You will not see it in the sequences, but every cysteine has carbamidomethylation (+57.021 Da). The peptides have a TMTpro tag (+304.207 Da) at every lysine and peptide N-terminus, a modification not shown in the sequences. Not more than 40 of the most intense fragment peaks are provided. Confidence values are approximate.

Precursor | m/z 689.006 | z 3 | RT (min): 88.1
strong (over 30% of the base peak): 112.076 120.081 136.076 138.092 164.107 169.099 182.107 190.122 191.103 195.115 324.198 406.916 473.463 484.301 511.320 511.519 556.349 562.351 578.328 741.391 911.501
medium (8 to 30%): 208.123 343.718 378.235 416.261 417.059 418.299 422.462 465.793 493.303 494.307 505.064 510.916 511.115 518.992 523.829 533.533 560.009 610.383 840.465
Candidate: LCYVALDFEQEMATA (0.70)
Measured neutral mass: 2063.996 Da
Peak annotations:
- b3, 741.39
- imm(Y), 136.08
- b2, 578.33
- imm(F), 120.08
- b5, 911.50
- y2, 191.10
- b4, 840.47
- b1, 418.30

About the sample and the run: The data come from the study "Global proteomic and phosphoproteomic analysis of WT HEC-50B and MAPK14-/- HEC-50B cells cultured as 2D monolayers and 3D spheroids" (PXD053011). Species sampled: Homo sapiens. The sample: strain: HEC-50B; material: cells; time: 12 days culture; extract: phosphopeptides (Fe-NTA enrichment); mixed conditions: wild type and MAPK14 knockout, 2D monolayer and 3D spheroid; fraction: 2. Digested with trypsin. The measurements used Orbitrap Exploris 480 as the mass spectrometer and HCD for fragmentation.